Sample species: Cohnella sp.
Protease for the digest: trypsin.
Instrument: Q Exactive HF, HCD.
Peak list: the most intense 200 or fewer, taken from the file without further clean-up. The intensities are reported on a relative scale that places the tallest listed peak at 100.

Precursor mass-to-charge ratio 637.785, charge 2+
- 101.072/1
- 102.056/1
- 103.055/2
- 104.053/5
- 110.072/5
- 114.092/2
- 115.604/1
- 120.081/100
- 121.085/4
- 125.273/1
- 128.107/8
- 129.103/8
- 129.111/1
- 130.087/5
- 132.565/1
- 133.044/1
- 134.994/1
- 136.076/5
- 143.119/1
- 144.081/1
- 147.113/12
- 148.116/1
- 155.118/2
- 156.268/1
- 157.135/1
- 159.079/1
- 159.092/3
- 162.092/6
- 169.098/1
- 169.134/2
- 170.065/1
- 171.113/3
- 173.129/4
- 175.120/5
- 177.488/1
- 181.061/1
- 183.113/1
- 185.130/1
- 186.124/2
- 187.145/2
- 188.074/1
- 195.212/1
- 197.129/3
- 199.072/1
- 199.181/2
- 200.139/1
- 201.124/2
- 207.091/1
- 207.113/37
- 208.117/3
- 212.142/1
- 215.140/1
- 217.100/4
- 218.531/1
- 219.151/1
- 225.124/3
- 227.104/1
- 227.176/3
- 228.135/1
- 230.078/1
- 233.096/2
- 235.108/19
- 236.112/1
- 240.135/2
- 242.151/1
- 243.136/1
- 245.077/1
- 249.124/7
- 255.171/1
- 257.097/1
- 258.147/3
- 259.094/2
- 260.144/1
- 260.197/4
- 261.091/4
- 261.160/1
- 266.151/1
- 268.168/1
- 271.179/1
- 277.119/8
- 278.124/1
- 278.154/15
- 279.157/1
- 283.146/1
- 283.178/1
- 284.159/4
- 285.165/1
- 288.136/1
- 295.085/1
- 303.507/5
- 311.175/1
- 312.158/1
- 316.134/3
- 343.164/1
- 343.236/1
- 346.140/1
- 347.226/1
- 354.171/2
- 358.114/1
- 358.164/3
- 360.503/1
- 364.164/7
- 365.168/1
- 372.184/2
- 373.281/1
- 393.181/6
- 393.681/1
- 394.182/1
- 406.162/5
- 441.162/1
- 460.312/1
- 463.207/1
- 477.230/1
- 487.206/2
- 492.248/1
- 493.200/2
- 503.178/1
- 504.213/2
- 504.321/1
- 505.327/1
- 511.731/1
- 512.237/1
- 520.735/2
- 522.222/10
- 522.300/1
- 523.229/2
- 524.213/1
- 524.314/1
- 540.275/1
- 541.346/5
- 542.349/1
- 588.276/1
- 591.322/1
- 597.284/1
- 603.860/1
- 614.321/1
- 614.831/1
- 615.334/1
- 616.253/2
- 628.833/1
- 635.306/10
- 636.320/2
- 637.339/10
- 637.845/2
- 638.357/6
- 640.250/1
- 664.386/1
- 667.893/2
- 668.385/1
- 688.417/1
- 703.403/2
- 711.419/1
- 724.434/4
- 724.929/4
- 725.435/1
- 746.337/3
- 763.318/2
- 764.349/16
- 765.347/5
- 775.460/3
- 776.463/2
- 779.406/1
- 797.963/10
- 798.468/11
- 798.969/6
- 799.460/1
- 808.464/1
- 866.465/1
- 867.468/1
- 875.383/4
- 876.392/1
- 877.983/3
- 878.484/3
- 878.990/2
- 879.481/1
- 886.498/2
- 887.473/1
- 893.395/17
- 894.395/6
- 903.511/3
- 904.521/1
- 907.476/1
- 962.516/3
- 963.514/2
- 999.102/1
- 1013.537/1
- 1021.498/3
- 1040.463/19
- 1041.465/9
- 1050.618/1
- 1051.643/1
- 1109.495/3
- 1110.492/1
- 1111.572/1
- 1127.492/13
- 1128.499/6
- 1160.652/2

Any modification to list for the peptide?
Modifications to report: none.

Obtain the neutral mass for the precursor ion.
(m/z − 1.00728) × 2 = 1273.555 Da.

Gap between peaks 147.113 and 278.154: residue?
The gap equals 131.041 and corresponds to methionine (M), which has a residue mass of 131.040.

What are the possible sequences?
* FSFEEIEDMK | confident

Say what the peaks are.
mz,ion
147.113,y_1+
278.154,y_2+
393.181,y_3+
522.222,y_4+
635.306,y_5+
764.349,y_6+
893.395,y_7+
1040.463,y_8+
520.735,y_8++
1127.492,y_9+
235.108,b_2+
129.103,y_1-H2O+
130.087,y_1-NH3+
260.144,y_2-H2O+
504.213,y_4-H2O+
746.337,y_6-H2O+
875.383,y_7-H2O+
511.731,y_8-H2O++
1109.495,y_9-H2O+
217.100,b_2-H2O+
364.164,b_3-H2O+
207.113,a_2+
215.140,internal EI-CO
225.124,internal EI-H2O
243.136,internal EI
245.077,internal ED
249.124,internal FE-CO
259.094,internal EE
277.119,internal FE
358.164,internal IED
406.162,internal FEE
487.206,internal EIED
102.056,imm(E)
104.053,imm(M)
120.081,imm(F)
121.085,imm(F) iso1
148.116,y_1+ iso1
208.117,a_2+ iso1
236.112,b_2+ iso1
278.124,internal FE iso1
279.157,y_2+ iso1
365.168,b_3-H2O+ iso1
394.182,y_3+ iso1
512.237,y_8-H2O++ iso1
523.229,y_4+ iso1
765.347,y_6+ iso1
876.392,y_7-H2O+ iso1
894.395,y_7+ iso1
1041.465,y_8+ iso1
1110.492,y_9-H2O+ iso1
1128.499,y_9+ iso1

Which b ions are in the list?
b2.

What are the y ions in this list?
y1, y2, y3, y4, y5, y6, y7, y8 and y9.